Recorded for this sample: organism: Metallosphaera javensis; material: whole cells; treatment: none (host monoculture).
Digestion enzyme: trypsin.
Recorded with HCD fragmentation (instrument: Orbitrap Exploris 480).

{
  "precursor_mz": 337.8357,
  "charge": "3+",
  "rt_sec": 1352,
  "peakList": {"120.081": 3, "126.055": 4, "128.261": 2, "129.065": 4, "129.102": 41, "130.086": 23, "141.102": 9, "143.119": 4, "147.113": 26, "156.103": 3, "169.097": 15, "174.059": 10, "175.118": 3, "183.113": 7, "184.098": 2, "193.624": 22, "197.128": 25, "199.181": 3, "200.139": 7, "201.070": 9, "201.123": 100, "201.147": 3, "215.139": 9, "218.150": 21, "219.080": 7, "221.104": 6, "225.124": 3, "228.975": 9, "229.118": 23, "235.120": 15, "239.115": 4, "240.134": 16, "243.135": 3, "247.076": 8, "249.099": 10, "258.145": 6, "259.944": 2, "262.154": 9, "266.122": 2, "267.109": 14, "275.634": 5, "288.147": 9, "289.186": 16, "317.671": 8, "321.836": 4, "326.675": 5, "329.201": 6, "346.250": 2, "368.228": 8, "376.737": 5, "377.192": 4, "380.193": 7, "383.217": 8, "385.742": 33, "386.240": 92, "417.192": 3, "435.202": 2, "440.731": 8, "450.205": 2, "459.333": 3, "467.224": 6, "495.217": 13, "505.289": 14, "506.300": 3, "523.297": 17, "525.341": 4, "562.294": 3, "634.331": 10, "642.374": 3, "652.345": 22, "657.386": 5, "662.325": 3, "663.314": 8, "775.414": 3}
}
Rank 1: MDLQ[Deamidated]HPAAK 0.99
Precursor mass error: -0.2 ppm | Share of listed intensity explained: 69% | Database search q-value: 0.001 | Precursor neutral mass: 1010.485 Da | Order taken from the database: none
Matched peaks: 201.123 y2-NH3, 386.240 y4, 129.102 y1-H2O, 147.113 y1, 130.086 y1-NH3, 229.118 internal-DL, 652.345 y6, 193.624 y4^2, 218.150 y2, 523.297 y5, 240.134 internal-PAA, 289.186 y3, 169.097 internal-PA, 235.120 internal-HP, 267.109 internal-Q[Deamidated]H, 495.217 internal-DLQ[Deamidated]H, 141.102 internal-PA-CO, 215.139 internal-LQ[Deamidated]-CO, 262.154 y5^2, 247.076 b2, 383.217 y7^2, 368.228 y4-H2O, 440.731 y8^2, 380.193 internal-LQ[Deamidated]H, 200.139 y2-H2O, 219.080 a2, 326.675 y6^2, 377.192 internal-HPAA, 239.115 internal-Q[Deamidated]H-CO, 243.135 internal-LQ[Deamidated], 435.202 internal-Q[Deamidated]HPA